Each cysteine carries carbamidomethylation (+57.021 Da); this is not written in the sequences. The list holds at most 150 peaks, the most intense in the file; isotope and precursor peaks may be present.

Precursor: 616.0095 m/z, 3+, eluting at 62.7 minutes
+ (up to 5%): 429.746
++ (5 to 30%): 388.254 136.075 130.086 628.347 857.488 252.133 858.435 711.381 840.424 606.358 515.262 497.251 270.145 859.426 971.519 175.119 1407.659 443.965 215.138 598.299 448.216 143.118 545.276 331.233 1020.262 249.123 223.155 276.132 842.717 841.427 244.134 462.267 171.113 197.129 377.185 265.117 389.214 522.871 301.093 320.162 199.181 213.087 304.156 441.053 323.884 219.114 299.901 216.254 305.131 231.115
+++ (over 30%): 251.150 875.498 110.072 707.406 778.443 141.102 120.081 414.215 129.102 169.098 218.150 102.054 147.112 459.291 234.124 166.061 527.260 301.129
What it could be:
1. IHYTLTELPATFAGIAK: confident
Elemental formula: C87H136N20O24 | Monoisotopic mass: 1845.0036 Da | Explained intensity: 80% | Measured neutral mass: 1845.007 Da
Fragment ions: imm. E at 102.054, imm. H at 110.072, imm. F at 120.081, y1-H2O at 129.102, y1-NH3 at 130.086, imm. Y at 136.075, internal PA-CO at 141.102, internal GI-CO at 143.118, y1 at 147.112, internal PA at 169.098, internal GI at 171.113, internal TL-H2O at 197.129, internal TL at 215.138, y2 at 218.150, internal FA at 219.114, a2 at 223.155, internal TF-H2O at 231.115, internal TF at 249.123, b2 at 251.150, internal PAT-H2O at 252.133, internal YT at 265.117, internal PAT at 270.145, internal FAG at 276.132, internal HY at 301.129, internal ATF at 320.162, y3 at 331.233, y4 at 388.254, b3 at 414.215, y9-NH3^2+ at 429.746, y5 at 459.291, b4-H2O at 497.251, b4 at 515.262, y6 at 606.358, b5 at 628.347, y7 at 707.406, b6-H2O at 711.381, y8 at 778.443, b7-H2O at 840.424, b7-H2O M+1 at 841.427, y9-H2O at 857.488, b7 at 858.435, y9 at 875.498, b8 at 971.519

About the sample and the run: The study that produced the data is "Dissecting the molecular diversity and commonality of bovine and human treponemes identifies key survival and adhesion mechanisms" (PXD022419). Conditions of this sample: material: cell pellet. Digested with trypsin. Acquired on Q Exactive.